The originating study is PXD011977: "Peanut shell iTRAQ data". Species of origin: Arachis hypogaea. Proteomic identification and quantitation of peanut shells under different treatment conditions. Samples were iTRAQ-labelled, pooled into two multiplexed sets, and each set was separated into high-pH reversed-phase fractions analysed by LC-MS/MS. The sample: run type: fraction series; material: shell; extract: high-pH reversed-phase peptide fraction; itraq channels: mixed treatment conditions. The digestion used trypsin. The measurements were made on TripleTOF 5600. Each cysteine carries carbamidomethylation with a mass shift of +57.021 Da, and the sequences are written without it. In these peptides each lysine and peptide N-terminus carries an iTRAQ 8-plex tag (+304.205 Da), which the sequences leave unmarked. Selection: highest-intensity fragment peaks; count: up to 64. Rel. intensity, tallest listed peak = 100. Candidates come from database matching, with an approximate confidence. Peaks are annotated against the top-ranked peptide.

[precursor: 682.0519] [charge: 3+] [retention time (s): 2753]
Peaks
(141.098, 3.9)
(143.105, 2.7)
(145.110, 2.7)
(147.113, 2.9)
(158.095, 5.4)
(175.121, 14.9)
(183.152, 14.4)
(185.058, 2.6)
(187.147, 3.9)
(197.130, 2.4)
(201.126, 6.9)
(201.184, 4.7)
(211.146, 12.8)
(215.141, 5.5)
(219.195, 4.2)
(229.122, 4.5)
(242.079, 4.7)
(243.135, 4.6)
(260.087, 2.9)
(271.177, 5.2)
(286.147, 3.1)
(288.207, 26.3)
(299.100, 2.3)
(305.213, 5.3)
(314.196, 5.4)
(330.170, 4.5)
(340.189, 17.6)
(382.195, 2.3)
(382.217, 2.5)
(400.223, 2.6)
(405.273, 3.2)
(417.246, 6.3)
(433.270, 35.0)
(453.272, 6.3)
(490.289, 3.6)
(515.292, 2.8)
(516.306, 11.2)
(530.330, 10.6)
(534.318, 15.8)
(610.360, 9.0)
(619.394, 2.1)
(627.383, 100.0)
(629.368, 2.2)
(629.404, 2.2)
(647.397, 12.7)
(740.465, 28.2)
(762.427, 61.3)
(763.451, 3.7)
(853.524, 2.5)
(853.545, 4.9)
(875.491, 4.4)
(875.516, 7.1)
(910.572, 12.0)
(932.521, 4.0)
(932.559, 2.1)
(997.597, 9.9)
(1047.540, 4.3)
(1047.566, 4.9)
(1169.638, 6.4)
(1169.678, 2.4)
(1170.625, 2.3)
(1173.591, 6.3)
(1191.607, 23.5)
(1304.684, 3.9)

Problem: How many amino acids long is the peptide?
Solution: Residue count: 16.

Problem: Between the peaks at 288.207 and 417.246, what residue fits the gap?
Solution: The difference is 129.039, which corresponds to glutamate (E), residue mass 129.043.

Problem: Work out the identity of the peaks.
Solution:
175.121	y1 +R
288.207	y2 +I
417.246	y3 +E
530.330	y4 +L
627.383	y5 +P
314.196	y5^2
740.465	y6 +L
853.545	y7 +L
910.572	y8 +G
997.597	y9 +S
1169.638	y11 +GD
433.270	b1 +Q
534.318	b2 +T
647.397	b3 +L
762.427	b4 +D
875.516	b5 +L
932.521	b6 +G
1047.566	b7 +D
1191.607	b9 +SG
1304.684	b10 +L
158.095	y1-17
271.177	y2-17
400.223	y3-17
610.360	y5-17
516.306	b2-18
629.404	b3-18
1173.591	b9-18
405.273	a1
197.130	internal TL-18
215.141	internal TL
242.079	internal GDS-18
243.135	internal LE
260.087	internal GDS
340.189	internal PLE
453.272	internal LPLE
305.213	tag ion

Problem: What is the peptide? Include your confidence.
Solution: QTLDLGDSGLLPLEIR
Estimated probability: 99%

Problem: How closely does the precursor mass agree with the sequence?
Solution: Using the theoretical m/z of 682.0579, one obtains an error of -8.8 ppm.

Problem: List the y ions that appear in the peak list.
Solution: y1, y2, y3, y4, y5, y6, y7, y8, y9 and y11.

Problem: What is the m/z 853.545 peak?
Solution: m/z 853.545 is y7: the last 7 residues (LLPLEIR), charge 1+.